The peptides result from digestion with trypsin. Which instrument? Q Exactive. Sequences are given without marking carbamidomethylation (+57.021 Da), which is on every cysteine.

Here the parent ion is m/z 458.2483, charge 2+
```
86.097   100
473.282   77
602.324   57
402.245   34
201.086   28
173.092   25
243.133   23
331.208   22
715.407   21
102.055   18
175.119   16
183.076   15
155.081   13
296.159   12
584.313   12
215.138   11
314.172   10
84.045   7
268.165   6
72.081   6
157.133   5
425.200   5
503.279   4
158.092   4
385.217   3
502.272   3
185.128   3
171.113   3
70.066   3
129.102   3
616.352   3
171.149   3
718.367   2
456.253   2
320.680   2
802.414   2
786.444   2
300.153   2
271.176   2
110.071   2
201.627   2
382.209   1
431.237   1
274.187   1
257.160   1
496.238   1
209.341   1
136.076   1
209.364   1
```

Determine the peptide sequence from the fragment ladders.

The precursor has m/z 458.2483 and charge 2+, which gives a neutral mass of 914.482 Da.

y ions read from the C-terminal end; the starting point is water plus a proton (19.018):
y1 175.119: +156.101 = R
y2 274.187: +99.068 = V
y3 331.208: +57.021 = G
y4 402.245: +71.037 = A
y5 473.282: +71.037 = A
y6 602.324: +129.042 = E
y7 715.407: +113.083 = L/I
y8 786.444: +71.037 = A
Subtract the last y ion from the whole peptide (MH+): 129.05 = E

Reading the b ions from the N-terminus, with a proton (1.007) as the start:
b2 201.086: +200.079 = possibly A + E
b3 314.172: +113.086 = L/I

The spectrum is assigned to EALEAAGVR, calculated mass 914.482 Da. Note that the steps do not separate L from I.

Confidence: 99%
Identified fragments:
- 175.119: y1
- 274.187: y2
- 331.208: y3
- 402.245: y4
- 201.627: y4 2+
- 473.282: y5
- 602.324: y6
- 715.407: y7
- 786.444: y8
- 201.086: b2
- 314.172: b3
- 158.092: y1-NH3
- 257.160: y2-NH3
- 385.217: y4-NH3
- 456.253: y5-NH3
- 584.313: y6-H2O
- 183.076: b2-H2O
- 296.159: b3-H2O
- 425.200: b4-H2O
- 496.238: b5-H2O
- 102.055: a1
- 173.092: a2
- 157.133: internal AL-CO
- 185.128: internal AL
- 215.138: internal LE-CO
- 243.133: internal LE
- 72.081: imm V
- 84.045: imm E-H2O
- 86.097: imm L/I